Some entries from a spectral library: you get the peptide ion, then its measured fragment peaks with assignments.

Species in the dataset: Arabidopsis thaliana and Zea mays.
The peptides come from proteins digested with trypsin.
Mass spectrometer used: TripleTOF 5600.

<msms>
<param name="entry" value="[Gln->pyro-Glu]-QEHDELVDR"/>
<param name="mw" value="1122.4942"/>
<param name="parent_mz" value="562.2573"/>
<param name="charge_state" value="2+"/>
<mzs>110.077 110.093 130.073 175.122 187.107 209.089 273.122 284.170 290.152 304.169 324.195 378.149 389.232 412.193 442.232 463.202 493.173 502.310 536.281 594.229 613.344 622.208 623.234 631.358 650.319 713.300 721.384 728.363 735.279 746.358 746.409 747.311 747.385 822.426 832.706 834.362 834.414 898.461 923.349 923.467 925.416 992.484 1123.585</mzs>
<intensities>0.35 0.13 0.11 0.47 0.12 0.11 0.18 0.11 0.52 0.11 0.13 0.53 0.24 0.17 0.53 0.18 0.89 1.00 0.19 0.19 0.47 0.60 0.19 0.76 0.34 0.11 0.37 0.11 0.11 0.66 0.29 0.11 0.30 0.12 0.11 0.17 0.17 0.13 0.11 0.40 0.12 0.11 0.60</intensities>
<assignment>"" "" "" "y1" "" "" "y2-NH3" "" "y2" "" "" "b3" "y3" "" "y7++" "" "b4" "y4" "" "a5" "y5-H2O" "b5" "" "y5" "" "" "" "y6-H2O" "b6" "y6" "" "" "" "" "" "b7" "" "" "" "" "" "" ""</assignment>
</msms>
Reliability: very high, 99%